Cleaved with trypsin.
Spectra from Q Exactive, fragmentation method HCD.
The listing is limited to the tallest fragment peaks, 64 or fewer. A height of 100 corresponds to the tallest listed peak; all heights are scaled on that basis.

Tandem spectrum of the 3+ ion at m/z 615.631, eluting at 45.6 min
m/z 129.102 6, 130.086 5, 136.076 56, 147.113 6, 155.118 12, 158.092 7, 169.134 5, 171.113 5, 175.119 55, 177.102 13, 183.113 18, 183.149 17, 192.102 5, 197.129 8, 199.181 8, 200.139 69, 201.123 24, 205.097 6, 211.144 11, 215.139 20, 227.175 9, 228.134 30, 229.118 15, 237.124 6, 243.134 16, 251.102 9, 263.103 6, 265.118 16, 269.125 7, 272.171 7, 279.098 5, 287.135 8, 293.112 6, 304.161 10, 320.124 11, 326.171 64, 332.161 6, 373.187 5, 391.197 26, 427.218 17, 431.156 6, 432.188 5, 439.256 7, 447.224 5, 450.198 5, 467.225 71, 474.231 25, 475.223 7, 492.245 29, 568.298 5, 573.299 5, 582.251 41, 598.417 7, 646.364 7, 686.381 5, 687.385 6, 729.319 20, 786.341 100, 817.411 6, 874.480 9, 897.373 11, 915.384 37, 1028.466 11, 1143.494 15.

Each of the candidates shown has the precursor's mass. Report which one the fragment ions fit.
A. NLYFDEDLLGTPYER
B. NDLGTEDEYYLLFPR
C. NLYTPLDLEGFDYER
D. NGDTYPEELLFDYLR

C, sequence NLYTPLDLEGFDYER.

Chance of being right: 99%
Peak labels:
786.341,y(6)
467.225,y(3)
200.139,a(2)
326.171,PLD internal
136.076,immonium Y
175.119,y(1)
582.251,y(4)
915.384,y(7)
228.134,b(2)
492.245,b(4)
391.197,b(3)
474.231,b(4)-H2O
201.123,LD-CO internal
729.319,y(5)
215.139,LE-CO internal
427.218,TPLD internal
183.149,PL-CO internal
243.134,LE internal
265.118,YT internal
1143.494,y(9)
229.118,LD internal
177.102,GF-CO internal
1028.466,y(8)
211.144,PL internal
897.373,y(7)-H2O
320.124,GFD internal
304.161,y(2)
251.102,DY-CO internal
287.135,y(2)-NH3
439.256,PLDL internal
475.223,b(4)-NH3
158.092,y(1)-NH3
293.112,YE internal
237.124,YT-CO internal
263.103,FD internal
205.097,GF internal
817.411,b(7)
373.187,b(3)-H2O
447.224,LEGF internal
279.098,DY internal
568.298,PLDLE internal
450.198,y(3)-NH3